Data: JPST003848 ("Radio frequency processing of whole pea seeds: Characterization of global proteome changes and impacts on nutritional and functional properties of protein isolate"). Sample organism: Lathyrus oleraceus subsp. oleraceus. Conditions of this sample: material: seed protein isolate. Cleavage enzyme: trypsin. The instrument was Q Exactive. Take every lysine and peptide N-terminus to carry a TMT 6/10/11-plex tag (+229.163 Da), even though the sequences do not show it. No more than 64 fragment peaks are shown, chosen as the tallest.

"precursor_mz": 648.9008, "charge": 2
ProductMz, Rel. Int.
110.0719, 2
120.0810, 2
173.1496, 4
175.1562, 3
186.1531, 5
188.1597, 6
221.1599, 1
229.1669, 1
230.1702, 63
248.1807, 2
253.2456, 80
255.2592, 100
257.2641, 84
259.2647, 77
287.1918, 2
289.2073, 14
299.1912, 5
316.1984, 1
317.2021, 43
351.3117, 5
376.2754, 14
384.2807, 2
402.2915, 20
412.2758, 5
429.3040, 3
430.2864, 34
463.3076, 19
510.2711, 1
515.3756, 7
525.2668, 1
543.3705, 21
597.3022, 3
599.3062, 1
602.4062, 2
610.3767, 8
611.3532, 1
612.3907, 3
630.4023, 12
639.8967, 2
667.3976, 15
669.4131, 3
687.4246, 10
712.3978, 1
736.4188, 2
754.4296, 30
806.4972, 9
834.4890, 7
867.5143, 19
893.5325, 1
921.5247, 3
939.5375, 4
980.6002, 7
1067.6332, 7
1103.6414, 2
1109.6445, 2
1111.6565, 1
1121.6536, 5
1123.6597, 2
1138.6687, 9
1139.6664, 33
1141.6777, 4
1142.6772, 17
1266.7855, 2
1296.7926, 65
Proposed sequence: SILSGFSK
Estimated confidence: uncertain, 50%
Close rivals: SLLSGFSK, uncertain, 50%
Precursor neutral mass: 1295.787 Da
Ions assigned (first sequence): precursor = 1296.7926, cleaved tag = 230.1702, b1 = 317.2021, b2 = 430.2864, y5 = 754.4296, b3 = 543.3705, a2 = 402.2915, y2 = 463.3076, y6 = 867.5143, y4 = 667.3976, a1 = 289.2073, y1 = 376.2754, b4 = 630.4023, b5 = 687.4246, a6 = 806.4972, y3 = 610.3767, b6 = 834.4890, y7 = 980.6002, a3 = 515.3756, b2-H2O = 412.2758, b7 = 921.5247, b5-H2O = 669.4131, b4-H2O = 612.3907, y5-H2O = 736.4188, a4 = 602.4062, Imm-F = 120.0810, precursor-H2O^2 = 639.8967, a7 = 893.5325